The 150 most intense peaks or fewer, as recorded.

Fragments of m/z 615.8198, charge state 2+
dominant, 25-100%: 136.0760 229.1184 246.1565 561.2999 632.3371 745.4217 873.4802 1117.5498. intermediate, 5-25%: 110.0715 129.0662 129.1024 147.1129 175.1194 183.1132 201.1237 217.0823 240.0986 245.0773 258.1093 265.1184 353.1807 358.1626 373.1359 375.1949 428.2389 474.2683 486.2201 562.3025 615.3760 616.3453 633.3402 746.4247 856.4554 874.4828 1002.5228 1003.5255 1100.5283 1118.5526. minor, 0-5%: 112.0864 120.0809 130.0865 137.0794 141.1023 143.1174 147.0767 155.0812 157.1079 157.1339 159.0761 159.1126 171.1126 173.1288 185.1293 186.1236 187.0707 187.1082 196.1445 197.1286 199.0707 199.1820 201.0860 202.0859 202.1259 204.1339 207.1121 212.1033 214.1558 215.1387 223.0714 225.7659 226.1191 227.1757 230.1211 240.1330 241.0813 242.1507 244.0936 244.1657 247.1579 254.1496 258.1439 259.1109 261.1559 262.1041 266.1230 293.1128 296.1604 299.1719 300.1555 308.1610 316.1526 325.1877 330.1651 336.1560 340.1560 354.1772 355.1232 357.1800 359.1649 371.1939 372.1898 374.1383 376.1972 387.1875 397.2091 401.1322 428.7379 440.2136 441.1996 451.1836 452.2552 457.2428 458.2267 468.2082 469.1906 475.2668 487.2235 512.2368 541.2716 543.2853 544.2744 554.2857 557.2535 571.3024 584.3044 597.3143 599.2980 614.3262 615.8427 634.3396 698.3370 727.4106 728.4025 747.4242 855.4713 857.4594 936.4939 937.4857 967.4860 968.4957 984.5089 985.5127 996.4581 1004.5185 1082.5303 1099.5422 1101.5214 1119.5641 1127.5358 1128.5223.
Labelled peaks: 175.1194 (y(1)); 246.1565 (y(2)); 375.1949 (y(3)); 474.2683 (y(4)); 561.2999 (y(5)); 632.3371 (y(6)); 745.4217 (y(7)); 873.4802 (y(8)); 1002.5228 (y(9)); 1117.5498 (y(10)); 229.1184 (b(2)); 358.1626 (b(3)); 486.2201 (b(4)); 157.1079 (y(1)-H2O); 457.2428 (y(4)-NH3); 543.2853 (y(5)-H2O); 544.2744 (y(5)-NH3); 308.1610 (y(6)-NH3²⁺); 727.4106 (y(7)-H2O); 855.4713 (y(8)-H2O); 428.2389 (y(8)-H2O²⁺); 984.5089 (y(9)-H2O); 1099.5422 (y(10)-H2O); 1100.5283 (y(10)-NH3); 468.2082 (b(4)-H2O); 469.1906 (b(4)-NH3); 201.1237 (a(2)); 330.1651 (a(3)); 458.2267 (a(4)); 157.1339 (internal LA-CO); 159.0761 (internal AS); 159.1126 (internal SV-CO); 185.1293 (internal LA); 187.1082 (internal SV); 201.0860 (internal EA); 214.1558 (internal QL-CO); 217.0823 (internal DE-CO); 240.0986 (internal EQ-H2O); 240.1330 (internal ASV-H2O); 242.1507 (internal QL); 245.0773 (internal DE); 258.1093 (internal EQ); 258.1439 (internal ASV); 300.1555 (internal VEA); 316.1526 (internal SVE); 353.1807 (internal EQL-H2O); 355.1232 (internal DEQ-H2O); 371.1939 (internal EQL); 373.1359 (internal DEQ); 387.1875 (internal ASVE); 112.0864 (Imm-R-NH3); 202.1259 (a(2) M+1); 230.1211 (b(2) M+1); 247.1579 (y(2) M+1); 259.1109 (internal EQ M+1); 359.1649 (b(3) M+1); 374.1383 (internal DEQ M+1); 376.1972 (y(3) M+1); 428.7379 (y(8)-H2O²⁺ M+1); 487.2235 (b(4) M+1); 562.3025 (y(5) M+1); 633.3402 (y(6) M+1); 634.3396 (y(6) M+2); 746.4247 (y(7) M+1); 747.4242 (y(7) M+2); 874.4828 (y(8) M+1); 985.5127 (y(9)-H2O M+1); 1003.5255 (y(9) M+1); 1118.5526 (y(10) M+1); 1119.5641 (y(10) M+2)
Best candidate: IDEQLASVEAR
Chance of being right: 99%
Modified residues: none; Molecular formula: C51H87N15O20; Theoretical neutral mass: 1229.6252 Da; Explained intensity: 75%; Cleavages seen: 10 of 10; Order taken from the database: none

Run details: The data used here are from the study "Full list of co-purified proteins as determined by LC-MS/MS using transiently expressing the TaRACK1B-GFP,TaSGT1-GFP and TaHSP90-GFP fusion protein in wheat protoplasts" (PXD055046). Species of origin: Triticum aestivum. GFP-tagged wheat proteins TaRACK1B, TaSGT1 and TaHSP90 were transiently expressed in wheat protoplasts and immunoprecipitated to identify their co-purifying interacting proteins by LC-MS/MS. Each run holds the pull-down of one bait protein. Conditions of this sample: material: protoplasts; genotype: transient expression of TaSGT1-GFP; treatment: bait TaSGT1-GFP; time: 16 h after transfection; extract: immunoprecipitation eluate. Peptides were produced with trypsin as the protease. Fragmented by HCD.